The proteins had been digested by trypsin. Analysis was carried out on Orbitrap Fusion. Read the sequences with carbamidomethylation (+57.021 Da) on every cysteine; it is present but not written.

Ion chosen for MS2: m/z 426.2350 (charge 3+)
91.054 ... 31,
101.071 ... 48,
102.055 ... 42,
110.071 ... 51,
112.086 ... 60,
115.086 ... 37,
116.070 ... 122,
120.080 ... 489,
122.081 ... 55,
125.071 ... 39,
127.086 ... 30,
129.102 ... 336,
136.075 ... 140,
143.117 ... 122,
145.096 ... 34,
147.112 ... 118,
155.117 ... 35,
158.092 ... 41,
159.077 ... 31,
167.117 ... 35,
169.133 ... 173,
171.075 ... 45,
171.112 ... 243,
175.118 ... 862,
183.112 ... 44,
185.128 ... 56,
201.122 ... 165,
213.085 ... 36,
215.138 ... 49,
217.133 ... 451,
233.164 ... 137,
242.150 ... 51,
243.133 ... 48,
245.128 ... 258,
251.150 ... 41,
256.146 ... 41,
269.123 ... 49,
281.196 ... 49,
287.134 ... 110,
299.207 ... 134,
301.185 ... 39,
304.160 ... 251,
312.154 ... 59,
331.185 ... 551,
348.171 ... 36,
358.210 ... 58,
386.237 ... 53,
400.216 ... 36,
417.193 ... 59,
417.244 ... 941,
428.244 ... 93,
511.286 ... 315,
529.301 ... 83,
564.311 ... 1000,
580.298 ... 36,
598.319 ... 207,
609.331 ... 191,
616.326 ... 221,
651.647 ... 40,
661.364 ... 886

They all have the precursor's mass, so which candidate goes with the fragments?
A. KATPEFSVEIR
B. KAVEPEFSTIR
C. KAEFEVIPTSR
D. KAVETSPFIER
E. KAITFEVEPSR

KAVETSPFIER, listed as D. The b and y ion matches total 3 for A, 3 for B, 1 for C, 10 for D and 1 for E.

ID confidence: very high, 99%
Fragment ions: 102.055 = imm E; 112.086 = imm R-NH3; 120.080 = imm F; 143.117 = internal-AV-CO; 158.092 = y1-NH3; 171.112 = internal-AV; 175.118 = y1; 183.112 = b2-NH3; 215.138 = internal-IE-CO; 217.133 = internal-PF-CO; 243.133 = internal-IE; 245.128 = internal-PF; 256.146 = b5-H2O²⁺; 281.196 = b3-H2O; 287.134 = y2-NH3; 299.207 = b3; 304.160 = y2; 331.185 = y5²⁺; 358.210 = internal-PFI; 400.216 = y3-NH3; 417.244 = y3; 428.244 = b4; 511.286 = b5-H2O; 529.301 = b5; 564.311 = y4; 598.319 = b6-H2O; 616.326 = b6; 661.364 = y5